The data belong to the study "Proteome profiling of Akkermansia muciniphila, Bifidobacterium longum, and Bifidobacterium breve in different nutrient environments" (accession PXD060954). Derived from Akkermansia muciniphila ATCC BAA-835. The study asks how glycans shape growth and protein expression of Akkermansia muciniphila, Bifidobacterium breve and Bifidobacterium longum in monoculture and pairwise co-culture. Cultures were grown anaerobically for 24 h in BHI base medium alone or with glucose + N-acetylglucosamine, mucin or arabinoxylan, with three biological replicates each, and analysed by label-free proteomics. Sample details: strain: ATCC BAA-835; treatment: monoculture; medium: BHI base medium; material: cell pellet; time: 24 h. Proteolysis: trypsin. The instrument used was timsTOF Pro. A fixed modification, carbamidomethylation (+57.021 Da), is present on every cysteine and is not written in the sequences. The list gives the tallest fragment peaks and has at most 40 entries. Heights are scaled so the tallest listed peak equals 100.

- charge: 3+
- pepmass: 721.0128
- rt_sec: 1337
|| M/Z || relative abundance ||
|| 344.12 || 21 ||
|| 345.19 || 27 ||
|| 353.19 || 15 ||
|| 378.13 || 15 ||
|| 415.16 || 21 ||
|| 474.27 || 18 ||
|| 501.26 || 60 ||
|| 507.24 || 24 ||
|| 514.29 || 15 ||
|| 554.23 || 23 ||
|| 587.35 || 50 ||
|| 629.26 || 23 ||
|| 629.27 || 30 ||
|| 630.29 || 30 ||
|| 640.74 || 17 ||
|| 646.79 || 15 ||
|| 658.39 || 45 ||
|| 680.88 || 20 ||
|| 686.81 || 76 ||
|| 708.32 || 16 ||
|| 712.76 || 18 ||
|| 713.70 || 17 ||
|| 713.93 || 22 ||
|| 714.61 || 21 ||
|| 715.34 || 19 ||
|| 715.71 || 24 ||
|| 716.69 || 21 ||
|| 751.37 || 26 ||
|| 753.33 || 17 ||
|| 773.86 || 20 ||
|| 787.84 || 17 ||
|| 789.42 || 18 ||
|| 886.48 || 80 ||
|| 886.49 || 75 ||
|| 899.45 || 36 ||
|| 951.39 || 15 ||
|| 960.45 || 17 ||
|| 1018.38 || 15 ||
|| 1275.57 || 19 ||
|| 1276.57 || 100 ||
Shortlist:
  LGAEHATAFDFDPMAIEVAR: fairly high, 90%
Modified residues: none
Elemental formula: C96H145N25O30S
Calculated monoisotopic mass: 2160.0310 Da
Explained intensity: 47%
Bond coverage: 9 of 19
Protein's organism: Akkermansia muciniphila
Assigned peaks: b4-H2O+ = 353.19 | internal-DFD = 378.13 | internal-DPMA = 415.16 | y4+ = 474.27 | y9++ = 501.26 | b10++ = 507.24 | y5+ = 587.35 | b12-H2O++ = 629.27 | y6+ = 658.39 | b13++ = 686.81 | prec-NH3+++ = 715.34 | b8+ = 751.37 | b15++ = 787.84 | y7+ = 789.42 | y8+ = 886.48 | y17++ = 960.45 | b12+ = 1275.57